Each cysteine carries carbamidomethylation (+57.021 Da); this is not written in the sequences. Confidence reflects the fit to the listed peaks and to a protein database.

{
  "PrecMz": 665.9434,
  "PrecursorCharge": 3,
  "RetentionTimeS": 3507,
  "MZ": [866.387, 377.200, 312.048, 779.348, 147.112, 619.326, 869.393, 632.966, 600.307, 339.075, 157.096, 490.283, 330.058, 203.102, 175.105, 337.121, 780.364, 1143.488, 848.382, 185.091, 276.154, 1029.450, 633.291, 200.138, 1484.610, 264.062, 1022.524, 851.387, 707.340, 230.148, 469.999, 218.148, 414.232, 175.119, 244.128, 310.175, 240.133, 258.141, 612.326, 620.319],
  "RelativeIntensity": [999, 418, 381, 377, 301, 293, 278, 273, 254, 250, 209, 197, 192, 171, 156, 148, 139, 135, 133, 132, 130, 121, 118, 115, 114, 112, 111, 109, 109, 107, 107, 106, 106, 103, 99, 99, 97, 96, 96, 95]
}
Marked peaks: y1 147.112, y2 276.154, y3 377.200, y4 490.283, y5 619.326, y6 779.348, y7 866.387, y8 1029.450, y10 1143.488, y13 1484.610, b2 203.102, y2-H2O 258.141, y7-H2O 848.382, b2-H2O 185.091, b3-H2O²⁺ 157.096, b4-H3PO4 414.232, b9-H3PO4 869.393, a2 175.105, internal TK 230.148
Likeliest peptide: TTKT(ph)PEDGGYSCEITEK
P(correct): 0.75
Could also be: T(ph)TKTPEDGGYSCEITEK, probability 0.10
Source protein: Microtubule-associated protein 1B (Map1b, P15205)
Residues: 1922-1938
Observed mass: 1994.808 Da

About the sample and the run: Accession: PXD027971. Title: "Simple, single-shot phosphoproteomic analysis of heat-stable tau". Organisms in this study: Macaca mulatta and Rattus norvegicus. The sample was digested using trypsin. The mass spectrometer was Q Exactive.